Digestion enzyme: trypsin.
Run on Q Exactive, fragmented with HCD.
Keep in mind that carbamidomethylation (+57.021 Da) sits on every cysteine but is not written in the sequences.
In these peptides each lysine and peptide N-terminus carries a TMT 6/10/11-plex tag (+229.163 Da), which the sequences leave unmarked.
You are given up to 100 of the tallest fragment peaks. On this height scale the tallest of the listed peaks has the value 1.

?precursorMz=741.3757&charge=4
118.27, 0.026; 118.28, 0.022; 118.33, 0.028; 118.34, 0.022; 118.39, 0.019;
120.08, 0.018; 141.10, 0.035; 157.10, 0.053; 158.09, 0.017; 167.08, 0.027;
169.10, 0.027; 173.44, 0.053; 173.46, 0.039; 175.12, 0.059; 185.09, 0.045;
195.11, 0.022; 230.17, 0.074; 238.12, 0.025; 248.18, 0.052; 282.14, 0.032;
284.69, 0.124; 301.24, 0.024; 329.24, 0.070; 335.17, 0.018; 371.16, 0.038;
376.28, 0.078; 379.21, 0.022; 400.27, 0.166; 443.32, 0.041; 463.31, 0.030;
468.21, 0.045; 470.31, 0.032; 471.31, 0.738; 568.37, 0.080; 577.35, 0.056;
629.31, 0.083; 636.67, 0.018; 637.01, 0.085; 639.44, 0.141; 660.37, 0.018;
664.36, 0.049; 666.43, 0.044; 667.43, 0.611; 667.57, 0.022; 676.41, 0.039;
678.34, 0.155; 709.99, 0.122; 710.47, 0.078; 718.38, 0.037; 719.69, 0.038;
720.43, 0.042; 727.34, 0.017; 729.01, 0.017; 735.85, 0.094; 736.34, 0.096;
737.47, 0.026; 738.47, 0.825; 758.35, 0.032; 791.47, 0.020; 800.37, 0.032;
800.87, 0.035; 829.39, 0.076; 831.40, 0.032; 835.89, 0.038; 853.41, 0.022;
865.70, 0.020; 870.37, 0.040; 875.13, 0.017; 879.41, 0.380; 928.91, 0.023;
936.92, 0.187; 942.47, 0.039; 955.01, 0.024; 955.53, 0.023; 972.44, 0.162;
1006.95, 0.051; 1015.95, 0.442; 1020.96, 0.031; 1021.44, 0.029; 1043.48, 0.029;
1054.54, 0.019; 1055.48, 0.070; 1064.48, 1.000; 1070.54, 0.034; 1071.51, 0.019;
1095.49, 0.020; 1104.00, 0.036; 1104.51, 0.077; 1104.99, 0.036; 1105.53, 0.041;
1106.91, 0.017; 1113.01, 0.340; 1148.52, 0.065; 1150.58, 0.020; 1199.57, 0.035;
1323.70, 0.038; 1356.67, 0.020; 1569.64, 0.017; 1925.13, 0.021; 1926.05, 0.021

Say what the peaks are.
120.08 is imm(F), 141.10 is int AP-CO, 157.10 is int PS-CO, 158.09 is y1-NH3, 167.08 is int PS-H2O, 169.10 is int AP, 175.12 is y1, 185.09 is int PS, 195.11 is int PP, 230.17 is intact tag, 282.14 is int PPS, 301.24 is a1, 329.24 is b1, 371.16 is int PSAD, 379.21 is y3, 400.27 is b2, 443.32 is a3, 468.21 is int PPSAD, 471.31 is b3, 568.37 is b4, 629.31 is y5, 639.44 is a5, 667.43 is b5, 678.34 is y11(2+), 709.99 is y19(3+), 710.47 is a6, 727.34 is y12-NH3(2+), 735.85 is y12(2+), 738.47 is b6, 758.35 is y6, 800.37 is y13(2+), 800.87 is y13(2+)+i, 829.39 is y7, 831.40 is y23(3+), 835.89 is y14(2+), 879.41 is y15(2+), 936.92 is y16(2+), 942.47 is y8, 972.44 is y17(2+), 1006.95 is y18-H2O(2+), 1015.95 is y18(2+), 1055.48 is y19-H2O(2+), 1064.48 is y19(2+), 1104.00 is y20-H2O(2+), 1104.51 is y20-NH3(2+), 1113.01 is y20(2+), 1148.52 is y21(2+), 1199.57 is y10

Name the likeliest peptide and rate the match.
VAAPVAPPSADSAEDREQLAESYGFR, almost certain

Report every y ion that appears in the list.
y1, y3, y5, y6, y7, y8, y10, y11, y12, y13, y14, y15, y16, y17, y18, y19, y20, y21 and y23.

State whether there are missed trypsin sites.
Total missed: 1 (after R16).

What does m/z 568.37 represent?
The peak at m/z 568.37 is b4: the first 4 residues (VAAP), charge 1+.